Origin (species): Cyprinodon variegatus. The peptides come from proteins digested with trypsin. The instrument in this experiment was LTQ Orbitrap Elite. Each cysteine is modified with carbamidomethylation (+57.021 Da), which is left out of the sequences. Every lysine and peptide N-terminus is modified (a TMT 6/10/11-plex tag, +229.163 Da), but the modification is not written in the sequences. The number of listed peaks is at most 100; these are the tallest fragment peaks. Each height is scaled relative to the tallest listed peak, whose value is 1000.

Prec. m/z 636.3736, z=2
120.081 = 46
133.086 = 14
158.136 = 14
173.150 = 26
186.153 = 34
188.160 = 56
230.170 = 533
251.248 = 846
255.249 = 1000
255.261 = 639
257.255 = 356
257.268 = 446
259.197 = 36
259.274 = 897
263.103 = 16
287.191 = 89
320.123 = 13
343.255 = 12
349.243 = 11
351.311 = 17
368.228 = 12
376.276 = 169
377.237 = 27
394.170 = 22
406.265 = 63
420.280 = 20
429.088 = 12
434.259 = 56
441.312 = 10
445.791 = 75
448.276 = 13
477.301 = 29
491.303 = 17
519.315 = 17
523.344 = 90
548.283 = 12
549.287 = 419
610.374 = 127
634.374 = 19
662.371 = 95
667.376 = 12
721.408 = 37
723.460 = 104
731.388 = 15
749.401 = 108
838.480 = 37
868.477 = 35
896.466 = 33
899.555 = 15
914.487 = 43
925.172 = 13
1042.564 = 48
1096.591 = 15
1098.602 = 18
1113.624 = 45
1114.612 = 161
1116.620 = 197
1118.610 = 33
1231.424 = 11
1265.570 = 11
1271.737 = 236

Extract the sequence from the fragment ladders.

Since the precursor at m/z 636.3736 has charge 2+, its neutral mass is 1270.733 Da.

y ladder, starting at 19.018 for water plus a proton, read from the C-terminus:
y1 376.276: +357.258 = K(+229.16)
y2 523.344: +147.068 = F
y3 610.374: +87.030 = S
y4 723.460: +113.086 = L/I
y5 838.480: +115.020 = D
Delta (MH+ - last y): 433.26 = possibly F + G, after taking off the terminal +229.16 (order not shown)

b ions, from the N-terminus, starting at a proton (1.007):
b1 287.191: +286.184 = G with the terminal +229.16
b2 434.259: +147.068 = F
b3 549.287: +115.028 = D
b4 662.371: +113.084 = L/I
b5 749.401: +87.030 = S
b6 896.466: +147.065 = F
From the end of the b ladder to the whole peptide (MH+, less water): 357.26 = K(+229.16)

Matched to GFDLSFK, 1270.733 Da calc. Note that the steps do not separate L from I.

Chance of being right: 99%
Matched peaks:
230.170,tag ion
549.287,b3
1271.737,precursor
376.276,y1
610.374,y3
749.401,b5
723.460,y4
662.371,b4
523.344,y2
287.191,b1
406.265,a2
434.259,b2
120.081,imm F
838.480,y5
721.408,a5
259.197,a1
868.477,a6
896.466,b6
634.374,a4
731.388,b5-H2O